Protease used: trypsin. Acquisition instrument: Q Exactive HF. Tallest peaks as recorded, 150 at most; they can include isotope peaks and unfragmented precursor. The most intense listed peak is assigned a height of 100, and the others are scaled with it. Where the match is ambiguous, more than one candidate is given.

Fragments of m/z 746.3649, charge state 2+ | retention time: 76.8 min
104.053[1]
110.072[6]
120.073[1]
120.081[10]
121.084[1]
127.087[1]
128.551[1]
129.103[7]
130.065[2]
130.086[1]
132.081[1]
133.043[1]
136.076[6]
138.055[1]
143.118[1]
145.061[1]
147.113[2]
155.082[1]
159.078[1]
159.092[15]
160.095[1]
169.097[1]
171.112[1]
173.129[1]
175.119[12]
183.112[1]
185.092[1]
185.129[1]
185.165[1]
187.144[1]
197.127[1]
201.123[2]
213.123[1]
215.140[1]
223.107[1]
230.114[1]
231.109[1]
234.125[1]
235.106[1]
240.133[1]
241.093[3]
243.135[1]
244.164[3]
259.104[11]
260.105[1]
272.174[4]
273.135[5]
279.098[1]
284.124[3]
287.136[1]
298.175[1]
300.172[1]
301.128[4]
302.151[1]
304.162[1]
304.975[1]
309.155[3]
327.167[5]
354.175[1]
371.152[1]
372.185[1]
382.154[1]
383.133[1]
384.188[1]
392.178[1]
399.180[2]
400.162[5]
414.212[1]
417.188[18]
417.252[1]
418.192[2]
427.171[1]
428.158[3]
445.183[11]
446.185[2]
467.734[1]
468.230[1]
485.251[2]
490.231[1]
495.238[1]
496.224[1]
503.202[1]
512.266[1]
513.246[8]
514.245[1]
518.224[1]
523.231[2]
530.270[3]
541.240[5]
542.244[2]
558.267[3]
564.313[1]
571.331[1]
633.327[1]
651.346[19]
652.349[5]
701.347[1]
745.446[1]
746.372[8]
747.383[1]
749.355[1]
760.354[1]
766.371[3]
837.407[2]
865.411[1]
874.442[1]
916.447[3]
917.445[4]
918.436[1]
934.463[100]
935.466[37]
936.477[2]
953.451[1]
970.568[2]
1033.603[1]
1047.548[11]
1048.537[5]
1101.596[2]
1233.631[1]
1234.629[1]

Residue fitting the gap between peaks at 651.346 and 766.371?
The gap amounts to 115.025; the matching residue is aspartate (D) at residue mass 115.027.

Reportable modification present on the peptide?
Modifications to report: none.

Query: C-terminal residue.
Arginine, i.e. R.

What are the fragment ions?
175.119 = y1; 304.162 = y2; 564.313 = y4; 651.346 = y5; 766.371 = y6; 837.407 = y7; 934.463 = y8; 467.734 = y8++; 1047.548 = y9; 1233.631 = y10; 145.061 = b2; 259.104 = b3; 445.183 = b4; 558.267 = b5; 287.136 = y2-NH3; 916.447 = y8-H2O; 917.445 = y8-NH3; 241.093 = b3-H2O; 427.171 = b4-H2O; 428.158 = b4-NH3; 541.240 = b5-NH3; 231.109 = a3; 417.188 = a4; 530.270 = a5; 169.097 = internal-PA; 215.140 = internal-LE-CO; 235.106 = internal-SF; 243.135 = internal-LE; 272.174 = internal-WI-CO; 273.135 = internal-NW-CO; 284.124 = internal-PAD; 300.172 = internal-WI; 301.128 = internal-NW; 414.212 = internal-NWI; 518.224 = internal-PADSF; 120.081 = immonium F; 159.092 = immonium W; 121.084 = immonium F iso1; 160.095 = immonium W iso1; 260.105 = b3 iso1; 418.192 = a4 iso1; 446.185 = b4 iso1; 542.244 = b5-NH3 iso1; 652.349 = y5 iso1; 935.466 = y8 iso1; 936.477 = y8 iso2; 1234.629 = y10 iso1

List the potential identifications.
GSNWIPADSFLER 99%